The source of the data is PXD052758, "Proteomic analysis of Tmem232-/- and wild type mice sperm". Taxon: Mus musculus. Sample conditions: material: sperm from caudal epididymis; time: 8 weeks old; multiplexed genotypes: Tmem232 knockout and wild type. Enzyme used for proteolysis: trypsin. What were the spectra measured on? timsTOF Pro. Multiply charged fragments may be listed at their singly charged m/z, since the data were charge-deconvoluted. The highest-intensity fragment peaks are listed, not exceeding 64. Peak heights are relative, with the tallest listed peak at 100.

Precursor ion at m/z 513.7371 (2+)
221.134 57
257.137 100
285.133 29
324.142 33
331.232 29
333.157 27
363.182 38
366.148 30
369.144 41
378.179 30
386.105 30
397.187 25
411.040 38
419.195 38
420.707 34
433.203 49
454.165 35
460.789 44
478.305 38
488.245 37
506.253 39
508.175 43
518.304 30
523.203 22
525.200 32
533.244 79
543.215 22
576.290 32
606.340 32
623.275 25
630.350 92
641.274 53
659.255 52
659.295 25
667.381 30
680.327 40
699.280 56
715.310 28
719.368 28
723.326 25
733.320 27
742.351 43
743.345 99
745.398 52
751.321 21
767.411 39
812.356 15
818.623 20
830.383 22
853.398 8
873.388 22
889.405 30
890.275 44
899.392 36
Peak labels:
m/z 363.182: y(3) +SEK
m/z 742.351: y(6) +TFM
m/z 889.405: y(7) +F
m/z 285.133: b(2) +HF
m/z 533.244: b(4) +TF
m/z 751.321: b(6) +MS
m/z 623.275: y(5)-18
m/z 733.320: b(6)-18
m/z 257.137: a(2)
m/z 723.326: a(6)
Potential peptides:
1. HFTFMSEK, 98%
Elemental formula: C47H67N11O13S; Mass error: -4.3 ppm; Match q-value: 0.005; Residues whose order the peaks leave open: T3-F4, E7-K8